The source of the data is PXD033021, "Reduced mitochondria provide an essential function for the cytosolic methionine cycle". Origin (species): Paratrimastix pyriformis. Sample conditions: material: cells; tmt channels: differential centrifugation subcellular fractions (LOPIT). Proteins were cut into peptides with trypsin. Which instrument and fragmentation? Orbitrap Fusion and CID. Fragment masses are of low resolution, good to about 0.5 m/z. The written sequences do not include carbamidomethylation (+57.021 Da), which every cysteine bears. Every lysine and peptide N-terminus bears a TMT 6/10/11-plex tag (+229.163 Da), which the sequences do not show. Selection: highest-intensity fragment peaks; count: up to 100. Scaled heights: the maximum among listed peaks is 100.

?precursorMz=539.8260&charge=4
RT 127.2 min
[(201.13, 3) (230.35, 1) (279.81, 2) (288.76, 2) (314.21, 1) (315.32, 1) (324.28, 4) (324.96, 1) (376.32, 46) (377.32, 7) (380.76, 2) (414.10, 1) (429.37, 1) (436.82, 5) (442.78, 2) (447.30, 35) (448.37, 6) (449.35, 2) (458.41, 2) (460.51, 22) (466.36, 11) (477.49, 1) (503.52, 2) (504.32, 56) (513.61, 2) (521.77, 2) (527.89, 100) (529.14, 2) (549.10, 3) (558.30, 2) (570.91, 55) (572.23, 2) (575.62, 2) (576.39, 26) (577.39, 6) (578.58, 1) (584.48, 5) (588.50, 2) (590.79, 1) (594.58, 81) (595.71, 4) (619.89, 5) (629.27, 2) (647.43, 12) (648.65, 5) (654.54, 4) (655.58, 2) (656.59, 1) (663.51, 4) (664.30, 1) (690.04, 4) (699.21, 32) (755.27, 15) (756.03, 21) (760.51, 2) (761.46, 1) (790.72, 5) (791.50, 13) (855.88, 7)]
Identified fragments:
* 376.32 = y1 +K
* 447.30 = y2 +A
* 576.39 = y3 +E
* 288.76 = y3++
* 647.43 = y4 +A
* 324.28 = y4++
* 549.10 = b8++
* 584.48 = b9++ +A
* 619.89 = b10++ +A
* 663.51 = b11++ +S
* 699.21 = b12++ +A
* 755.27 = b13++ +L
* 377.32 = y1 isotope
* 448.37 = y2 isotope
* 577.39 = y3 isotope
Leading candidate: RGEVLLQAAASALAEAK
Certainty: confident, 99%
Formula: C89[13C]8H168N24[15N]2O28 | Calculated monoisotopic mass: 2155.2730 Da | Precursor mass error: +0.9 ppm | Share of listed intensity explained: 32% | Protein match: E3 ubiquitin-protein ligase HERC2 (PAPYR_6903, A0ABQ8UH86) | Location: 533-549 | Protein's organism: Paratrimastix pyriformis